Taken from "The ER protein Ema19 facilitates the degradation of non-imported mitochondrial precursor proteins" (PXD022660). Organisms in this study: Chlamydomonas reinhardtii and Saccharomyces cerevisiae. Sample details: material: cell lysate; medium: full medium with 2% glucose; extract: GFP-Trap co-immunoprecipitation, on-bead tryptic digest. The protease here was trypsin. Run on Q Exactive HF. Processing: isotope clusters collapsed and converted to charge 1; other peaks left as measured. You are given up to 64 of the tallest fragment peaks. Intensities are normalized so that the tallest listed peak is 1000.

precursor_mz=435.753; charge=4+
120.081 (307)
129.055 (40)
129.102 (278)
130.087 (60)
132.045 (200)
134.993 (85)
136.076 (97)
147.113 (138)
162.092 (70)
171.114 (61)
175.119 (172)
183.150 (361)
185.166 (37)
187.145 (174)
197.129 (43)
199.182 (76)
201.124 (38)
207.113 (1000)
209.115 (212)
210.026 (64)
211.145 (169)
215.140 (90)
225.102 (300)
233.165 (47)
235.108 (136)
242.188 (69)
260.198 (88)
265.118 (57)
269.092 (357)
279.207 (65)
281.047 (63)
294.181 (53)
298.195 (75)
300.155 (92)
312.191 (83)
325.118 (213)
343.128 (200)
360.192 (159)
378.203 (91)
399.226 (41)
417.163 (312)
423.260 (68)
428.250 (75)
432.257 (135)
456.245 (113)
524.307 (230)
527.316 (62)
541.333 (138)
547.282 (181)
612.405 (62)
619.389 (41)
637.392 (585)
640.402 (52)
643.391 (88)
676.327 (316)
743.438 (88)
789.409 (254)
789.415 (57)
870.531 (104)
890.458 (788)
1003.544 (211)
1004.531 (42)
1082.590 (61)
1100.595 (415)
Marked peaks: y1 +R = 175.119 | y3 +KE = 432.257 | y4 +D = 547.282 | y5 +E = 676.327 | y6 +L = 789.409 | y7 +T = 890.458 | y8 +L = 1003.544 | y9 +P = 1100.595 | b2 +LK = 242.188 | b5 +LGE = 541.333 | b6 +V = 640.402 | y9-H2O = 1082.590 | b5-NH3 = 524.307 | b6-NH3^2 = 312.191 | a6 = 612.405 | internal LGE = 300.155 | internal LGEV = 399.226 | internal KLGE = 428.250
Top hit: LKLGEVPLTLEDKER, 0.99
Modified residues: none | Chemical formula: C77H134N20O25 | Bond coverage: 10 of 14 | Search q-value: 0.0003 | Order taken from the database: L1-K2, L3-E5, K13-E14